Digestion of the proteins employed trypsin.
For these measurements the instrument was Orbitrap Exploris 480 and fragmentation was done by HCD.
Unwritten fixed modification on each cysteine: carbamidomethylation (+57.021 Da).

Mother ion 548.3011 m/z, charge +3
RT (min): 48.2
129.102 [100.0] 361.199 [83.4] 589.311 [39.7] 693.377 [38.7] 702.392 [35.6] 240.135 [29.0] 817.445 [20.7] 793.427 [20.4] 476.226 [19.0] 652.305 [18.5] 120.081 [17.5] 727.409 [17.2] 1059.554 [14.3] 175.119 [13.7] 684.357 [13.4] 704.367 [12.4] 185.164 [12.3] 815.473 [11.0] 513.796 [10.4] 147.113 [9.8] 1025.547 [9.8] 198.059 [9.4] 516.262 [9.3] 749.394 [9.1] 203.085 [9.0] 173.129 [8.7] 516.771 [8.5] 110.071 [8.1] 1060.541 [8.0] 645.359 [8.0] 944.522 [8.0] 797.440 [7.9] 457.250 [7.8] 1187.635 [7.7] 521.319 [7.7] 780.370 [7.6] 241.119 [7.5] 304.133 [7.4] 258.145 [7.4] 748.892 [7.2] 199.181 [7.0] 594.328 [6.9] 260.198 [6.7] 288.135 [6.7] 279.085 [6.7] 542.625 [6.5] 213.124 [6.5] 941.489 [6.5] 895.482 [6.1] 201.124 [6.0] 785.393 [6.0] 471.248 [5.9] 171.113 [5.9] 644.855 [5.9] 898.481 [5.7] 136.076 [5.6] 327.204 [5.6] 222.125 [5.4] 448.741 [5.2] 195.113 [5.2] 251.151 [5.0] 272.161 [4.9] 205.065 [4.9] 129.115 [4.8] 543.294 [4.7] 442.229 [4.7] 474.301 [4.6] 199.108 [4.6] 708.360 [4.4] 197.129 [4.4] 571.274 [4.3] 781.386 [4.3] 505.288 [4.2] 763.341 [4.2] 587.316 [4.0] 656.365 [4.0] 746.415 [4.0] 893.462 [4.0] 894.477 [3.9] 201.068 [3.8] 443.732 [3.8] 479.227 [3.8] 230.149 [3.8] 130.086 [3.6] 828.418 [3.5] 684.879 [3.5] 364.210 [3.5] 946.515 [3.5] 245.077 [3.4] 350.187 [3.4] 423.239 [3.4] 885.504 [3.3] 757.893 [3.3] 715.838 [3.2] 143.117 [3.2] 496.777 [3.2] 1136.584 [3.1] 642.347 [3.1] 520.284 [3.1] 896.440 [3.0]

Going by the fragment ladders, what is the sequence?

The neutral mass of the precursor (m/z 548.3011, 3+) is 1641.881 Da.

For the y series, read from the C-terminus and start from water plus a proton (19.018):
y1 175.119: +156.101 = R
y2 361.199: +186.080 = W
y3 476.226: +115.027 = D
y4 589.311: +113.085 = L/I
y5 702.392: +113.081 = L/I
y6 815.473: +113.081 = L/I
y7 944.522: +129.049 = E
y8 1059.554: +115.032 = D
y9 1187.635: +128.081 = K
From the last y ion up to MH+: 455.25 = a gap (residues unknown)

The b-ion series, read from the N-terminus, with a start of 1.007 (one proton):
b2 258.145: +257.138 = possibly E + K, or R + T
b 828.418: +570.273 = a gap (residues unknown)
b 941.489: +113.071 = L/I

Between the cleavages of b 258.145 and y 1187.635, by the precursor mass: 198.12 = possibly P + T

That gives [257.138 Da][198.12 Da]KDELLLDWR; these steps do not settle the rest. L stands for leucine or isoleucine, which have the same mass.

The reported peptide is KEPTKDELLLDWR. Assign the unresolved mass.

KE weighs 257.138, for the gap of 257.138.
PT weighs 198.100, for the gap of 198.12.
Calculated mass 1641.873 Da; observed 1641.881 Da.

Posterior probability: 0.99
Peaks accounted for:
  129.115 Imm-R
  171.113 int PT-CO
  175.119 y1
  199.108 int PT
  230.149 a2
  240.135 b2-H2O
  241.119 b2-NH3
  245.077 int DE
  258.145 b2
  327.204 a3
  350.187 b6++
  361.199 y2
  442.229 int PTKD
  471.248 b8++
  476.226 y3
  542.625 parent-NH3+++
  571.274 int PTKDE
  589.311 y4
  594.328 y9++
  644.855 y10++
  645.359 y10++ isotope
  684.357 y11-H2O++
  693.377 y11++
  702.392 y5
  748.892 y12-H2O++
  749.394 y12-NH3++
  757.893 y12++
  815.473 y6
  828.418 b7
  941.489 b8
  944.522 y7
  1059.554 y8
  1187.635 y9